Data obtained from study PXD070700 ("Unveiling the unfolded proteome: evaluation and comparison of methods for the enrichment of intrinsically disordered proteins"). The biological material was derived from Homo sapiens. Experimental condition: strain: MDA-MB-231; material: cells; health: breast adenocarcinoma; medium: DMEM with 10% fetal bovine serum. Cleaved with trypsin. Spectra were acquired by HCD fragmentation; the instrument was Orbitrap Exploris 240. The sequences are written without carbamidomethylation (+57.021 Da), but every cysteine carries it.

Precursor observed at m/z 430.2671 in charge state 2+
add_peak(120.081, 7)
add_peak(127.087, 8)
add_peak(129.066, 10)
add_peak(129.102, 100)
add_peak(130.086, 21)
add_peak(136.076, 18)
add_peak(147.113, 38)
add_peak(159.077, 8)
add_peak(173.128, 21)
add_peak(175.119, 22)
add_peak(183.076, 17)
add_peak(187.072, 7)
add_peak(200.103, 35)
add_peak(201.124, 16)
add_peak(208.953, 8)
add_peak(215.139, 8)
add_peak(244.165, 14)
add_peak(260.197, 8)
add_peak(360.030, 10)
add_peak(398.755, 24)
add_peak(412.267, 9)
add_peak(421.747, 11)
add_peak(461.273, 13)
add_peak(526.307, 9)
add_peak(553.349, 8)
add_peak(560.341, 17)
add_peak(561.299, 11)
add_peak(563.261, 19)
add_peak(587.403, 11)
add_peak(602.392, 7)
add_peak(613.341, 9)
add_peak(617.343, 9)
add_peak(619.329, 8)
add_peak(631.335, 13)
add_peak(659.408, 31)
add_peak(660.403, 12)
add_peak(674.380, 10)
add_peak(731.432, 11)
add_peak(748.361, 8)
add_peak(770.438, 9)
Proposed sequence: VTVVNSIK (highly likely)
PTMs: none
Molecular formula: C38H70N10O12
Precursor error: +2.5 ppm
Matched intensity: 42%
Backbone bonds with an ion: 5 of 7
Residues the ladder does not order: V1-T2, N5-S6
Peaks accounted for:
m/z 129.102: y1-H2O
m/z 130.086: y1-NH3
m/z 147.113: y1
m/z 173.128: a2
m/z 201.124: b2
m/z 260.197: y2
m/z 461.273: y4
m/z 560.341: y5
m/z 659.408: y6